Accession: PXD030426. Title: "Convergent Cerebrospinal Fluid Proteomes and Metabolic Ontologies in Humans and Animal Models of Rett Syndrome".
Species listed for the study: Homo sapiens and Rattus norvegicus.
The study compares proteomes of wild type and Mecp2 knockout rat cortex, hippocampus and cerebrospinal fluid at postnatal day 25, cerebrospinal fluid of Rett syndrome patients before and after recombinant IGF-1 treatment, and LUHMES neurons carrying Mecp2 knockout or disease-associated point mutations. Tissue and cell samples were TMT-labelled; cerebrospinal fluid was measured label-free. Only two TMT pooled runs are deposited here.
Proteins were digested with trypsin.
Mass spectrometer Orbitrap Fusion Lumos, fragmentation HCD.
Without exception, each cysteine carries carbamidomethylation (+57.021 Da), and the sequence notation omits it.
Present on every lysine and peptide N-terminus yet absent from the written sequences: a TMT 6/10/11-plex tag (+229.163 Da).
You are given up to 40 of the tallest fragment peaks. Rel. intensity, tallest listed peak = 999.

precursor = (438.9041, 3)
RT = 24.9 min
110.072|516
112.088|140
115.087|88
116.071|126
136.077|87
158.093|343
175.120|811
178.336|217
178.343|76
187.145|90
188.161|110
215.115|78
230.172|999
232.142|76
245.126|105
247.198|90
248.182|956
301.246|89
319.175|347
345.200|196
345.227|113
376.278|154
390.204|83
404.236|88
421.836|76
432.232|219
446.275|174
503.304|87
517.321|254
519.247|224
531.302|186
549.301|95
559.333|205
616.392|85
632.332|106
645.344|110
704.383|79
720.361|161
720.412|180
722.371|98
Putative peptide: N(deam)SVNSHTIGR [99%]
Chemical formula: C51[13C]4H92N17[15N]O19
Calculated monoisotopic mass: 1313.6891 Da
Share of listed intensity explained: 50%
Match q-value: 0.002
Protein: Protein-glutamine gamma-glutamyltransferase E (TGM3, Q08188)
Species: Homo sapiens
Precursor neutral mass: 1313.690 Da
Matched peaks: 175.12 y1 +R, 232.14 y2 +G, 345.23 y3 +I, 446.28 y4 +T, 345.20 b1 +N(deam), 432.23 b2 +S, 531.30 b3 +V, 645.34 b4 +N, 158.09 y1-17, 215.12 y2-17, 404.24 a2, 503.30 a3, 110.07 H immonium, 112.09 R-17 immonium, 230.17 intact tag